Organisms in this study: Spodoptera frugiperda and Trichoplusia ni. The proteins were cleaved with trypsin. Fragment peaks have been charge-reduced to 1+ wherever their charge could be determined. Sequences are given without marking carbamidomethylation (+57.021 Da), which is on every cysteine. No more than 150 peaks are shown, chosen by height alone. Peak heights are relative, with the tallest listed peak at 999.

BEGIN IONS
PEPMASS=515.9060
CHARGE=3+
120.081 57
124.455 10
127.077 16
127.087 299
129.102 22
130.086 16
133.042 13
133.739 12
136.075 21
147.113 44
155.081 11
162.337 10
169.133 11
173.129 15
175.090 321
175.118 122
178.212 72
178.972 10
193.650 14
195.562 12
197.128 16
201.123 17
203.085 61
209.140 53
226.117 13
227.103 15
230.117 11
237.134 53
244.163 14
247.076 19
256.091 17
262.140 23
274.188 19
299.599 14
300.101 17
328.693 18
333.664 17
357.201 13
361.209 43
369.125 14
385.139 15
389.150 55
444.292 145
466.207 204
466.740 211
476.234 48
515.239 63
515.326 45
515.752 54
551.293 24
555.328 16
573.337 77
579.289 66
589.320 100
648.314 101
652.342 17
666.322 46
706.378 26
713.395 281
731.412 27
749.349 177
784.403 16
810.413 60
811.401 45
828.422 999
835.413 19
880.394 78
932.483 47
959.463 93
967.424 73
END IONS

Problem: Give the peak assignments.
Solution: y1+ +K 147.113 | y2+ +D 262.140 | y3+ +V 361.209 | y4+ +D 476.234 | y5+ +L 589.320 | y6+ +C 749.349 | y7+ +M 880.394 | y8+ +S 967.424 | b2+ +HV 237.134 | b4+ +ND 466.207 | b5+ +L 579.289 | b6+ +S 666.322 | b6++ 333.664 | y1-H2O+ 129.102 | y1-NH3+ 130.086 | b6-H2O+ 648.314 | a2+ 209.140 | a5+ 551.293 | int CLD 389.150 | immonium C(cam) 133.042

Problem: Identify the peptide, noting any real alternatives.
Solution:
  HVNDLSMCLDVDK (confidence 99%)

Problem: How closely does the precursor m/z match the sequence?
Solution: A theoretical m/z of 515.9060 puts the error at -0.1 ppm.

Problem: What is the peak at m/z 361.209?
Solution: The ion at m/z 361.209 is y3+, corresponding to the last 3 residues (VDK), charge 1+.